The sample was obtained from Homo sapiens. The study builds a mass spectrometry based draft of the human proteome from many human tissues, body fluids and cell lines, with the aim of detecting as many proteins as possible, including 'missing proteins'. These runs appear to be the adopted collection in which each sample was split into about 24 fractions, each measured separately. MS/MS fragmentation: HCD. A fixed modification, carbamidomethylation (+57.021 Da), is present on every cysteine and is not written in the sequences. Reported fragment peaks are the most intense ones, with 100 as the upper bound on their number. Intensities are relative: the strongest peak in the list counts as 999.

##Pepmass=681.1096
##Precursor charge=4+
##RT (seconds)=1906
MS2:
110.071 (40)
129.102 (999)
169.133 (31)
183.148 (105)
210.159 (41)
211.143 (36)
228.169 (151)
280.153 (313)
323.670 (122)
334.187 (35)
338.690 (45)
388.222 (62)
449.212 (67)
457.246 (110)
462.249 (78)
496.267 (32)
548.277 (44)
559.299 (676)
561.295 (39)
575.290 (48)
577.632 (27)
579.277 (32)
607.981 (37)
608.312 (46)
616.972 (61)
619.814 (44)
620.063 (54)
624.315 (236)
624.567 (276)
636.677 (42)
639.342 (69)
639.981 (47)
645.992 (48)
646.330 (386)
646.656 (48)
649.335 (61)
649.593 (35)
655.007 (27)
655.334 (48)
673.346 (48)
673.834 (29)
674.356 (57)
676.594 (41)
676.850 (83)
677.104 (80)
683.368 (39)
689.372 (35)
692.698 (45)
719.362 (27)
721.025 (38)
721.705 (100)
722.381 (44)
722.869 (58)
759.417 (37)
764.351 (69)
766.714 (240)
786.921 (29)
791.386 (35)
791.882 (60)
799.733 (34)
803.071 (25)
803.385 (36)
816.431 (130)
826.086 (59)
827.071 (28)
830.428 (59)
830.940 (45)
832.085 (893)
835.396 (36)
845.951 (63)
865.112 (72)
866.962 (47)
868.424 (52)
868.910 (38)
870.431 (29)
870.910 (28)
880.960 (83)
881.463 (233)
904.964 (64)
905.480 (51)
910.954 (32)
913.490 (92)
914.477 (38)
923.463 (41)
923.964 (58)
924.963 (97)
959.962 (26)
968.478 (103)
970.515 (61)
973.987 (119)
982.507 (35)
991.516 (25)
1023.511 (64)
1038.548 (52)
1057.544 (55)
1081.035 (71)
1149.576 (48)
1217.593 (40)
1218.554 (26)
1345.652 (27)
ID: KVPVHDVTDASKVKCSGPGLSPGMVR
P(correct): 0.99
Close rivals: -
Modified residues: only the fixed ones
Monoisotopic mass: 2720.4102 Da
Mass error: -0.3 ppm
Cleavages seen: 22 of 25
Protein: Filamin-A (FLNA, P21333)
Protein positions: 1439-1464
Observed mass: 2720.409 Da
Order not shown by the fragments: G23-R26
Interpreted peaks:
ion	m/z
immonium H	110.071
b2-H2O	210.159
b2-NH3	211.143
b2	228.169
y5++	280.153
y6++	323.670
internal PVH	334.187
b6++	338.690
b7++	388.222
internal PVHD	449.212
y9++	457.246
y4	462.249
b9++	496.267
internal PVHDV	548.277
y5	559.299
b11++	575.290
y17+++	577.632
y24++++	624.315
y24++++ iso1	624.567
b12++	639.342
y6	646.330
b19+++	655.007
y13++	673.346
p-H2O++++	676.594
p-NH3++++	676.850
p-NH3++++ iso1	677.104
b20+++	692.698
y21+++	721.025
b21+++	721.705
y14++	722.869
y7	759.417
y22+++	766.714
y15++	786.921
y23+++	799.733
y8	816.431
y16++	830.428
y24+++	832.085
y25+++	865.112
b17++	904.964
y9	913.490
y18-H2O++	914.477
y18++	923.463
y18++ iso1	923.964
y10	970.515
y19++	973.987
b9	991.516
y20++	1023.511
b20++	1038.548
y11	1057.544
y21++	1081.035
b11	1149.576
y12	1217.593
y13	1345.652